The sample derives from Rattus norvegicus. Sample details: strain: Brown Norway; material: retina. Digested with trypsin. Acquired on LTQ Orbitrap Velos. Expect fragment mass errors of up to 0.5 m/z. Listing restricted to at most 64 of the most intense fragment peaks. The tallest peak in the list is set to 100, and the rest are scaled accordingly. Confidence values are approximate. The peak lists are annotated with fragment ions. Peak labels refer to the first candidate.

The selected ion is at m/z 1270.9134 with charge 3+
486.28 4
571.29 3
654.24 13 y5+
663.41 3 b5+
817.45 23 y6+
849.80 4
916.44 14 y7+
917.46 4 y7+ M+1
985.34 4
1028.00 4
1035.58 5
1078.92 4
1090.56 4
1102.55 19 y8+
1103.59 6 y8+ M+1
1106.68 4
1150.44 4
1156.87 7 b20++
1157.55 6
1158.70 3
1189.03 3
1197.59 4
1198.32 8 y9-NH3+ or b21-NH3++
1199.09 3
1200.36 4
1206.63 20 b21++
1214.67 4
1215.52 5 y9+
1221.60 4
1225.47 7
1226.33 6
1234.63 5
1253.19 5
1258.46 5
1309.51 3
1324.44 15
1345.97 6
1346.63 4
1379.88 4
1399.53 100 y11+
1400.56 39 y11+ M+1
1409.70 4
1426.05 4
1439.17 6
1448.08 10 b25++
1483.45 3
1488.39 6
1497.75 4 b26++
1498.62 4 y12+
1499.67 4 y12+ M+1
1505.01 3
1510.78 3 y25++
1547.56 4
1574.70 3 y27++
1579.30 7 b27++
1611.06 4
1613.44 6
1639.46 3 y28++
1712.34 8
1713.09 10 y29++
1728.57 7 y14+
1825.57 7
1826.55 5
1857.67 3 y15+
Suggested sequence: IC(+57.02)LFEGANFKGNTMEIQEDDVPSLWVYGFC(+57.02)DR
How sure: near certain, 99%
Theoretical neutral mass: 3809.7164 Da | Matched intensity: 62% | Bond coverage: 13 of 31 | Neutral mass: 3809.718 Da | Residues whose order the peaks leave open: I1-L3, G6-A7, N8-Q17, P22-S23, G28-R32